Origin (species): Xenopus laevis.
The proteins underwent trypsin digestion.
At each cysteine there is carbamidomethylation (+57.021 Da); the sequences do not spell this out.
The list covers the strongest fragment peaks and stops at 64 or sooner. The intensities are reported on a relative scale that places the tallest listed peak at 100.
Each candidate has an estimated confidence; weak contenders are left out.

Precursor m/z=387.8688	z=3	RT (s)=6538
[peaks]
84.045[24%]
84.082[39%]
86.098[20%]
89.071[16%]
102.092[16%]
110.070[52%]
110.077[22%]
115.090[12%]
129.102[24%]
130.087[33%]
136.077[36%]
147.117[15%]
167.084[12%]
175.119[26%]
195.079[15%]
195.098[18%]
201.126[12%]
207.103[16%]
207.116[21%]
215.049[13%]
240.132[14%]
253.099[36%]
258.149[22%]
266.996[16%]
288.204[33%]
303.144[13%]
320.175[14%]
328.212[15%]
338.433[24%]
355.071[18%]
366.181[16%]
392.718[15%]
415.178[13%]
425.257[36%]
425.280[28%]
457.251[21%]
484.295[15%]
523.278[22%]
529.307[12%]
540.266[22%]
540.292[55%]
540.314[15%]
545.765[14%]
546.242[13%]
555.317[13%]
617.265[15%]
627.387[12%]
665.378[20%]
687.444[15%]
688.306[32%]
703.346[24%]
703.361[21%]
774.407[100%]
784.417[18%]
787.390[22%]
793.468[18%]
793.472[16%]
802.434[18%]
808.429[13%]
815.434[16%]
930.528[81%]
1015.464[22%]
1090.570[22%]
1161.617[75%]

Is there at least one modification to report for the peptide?
The answer is no.

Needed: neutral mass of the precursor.
Result 1160.585 Da; calc: (m/z − 1.00728) × 3.

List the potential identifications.
#1 ACHYRVVEK, probability 0.99

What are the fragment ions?
147.117	y(1)
793.468	y(6)
930.528	y(7)
1090.570	y(8)
545.765	y(8)^2+
688.306	b(5)
787.390	b(6)
1015.464	b(8)
129.102	y(1)-H2O
130.087	y(1)-NH3
258.149	y(2)-H2O
457.251	y(4)-NH3
484.295	internal-RVVE
617.265	internal-CHYR
84.045	imm(E-H2O)
84.082	imm(K-NH3)
110.070	imm(H)
136.077	imm(Y)

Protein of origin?
Beta-microseminoprotein (LOC108696222, A0A8J1L827), residues 89 to 97.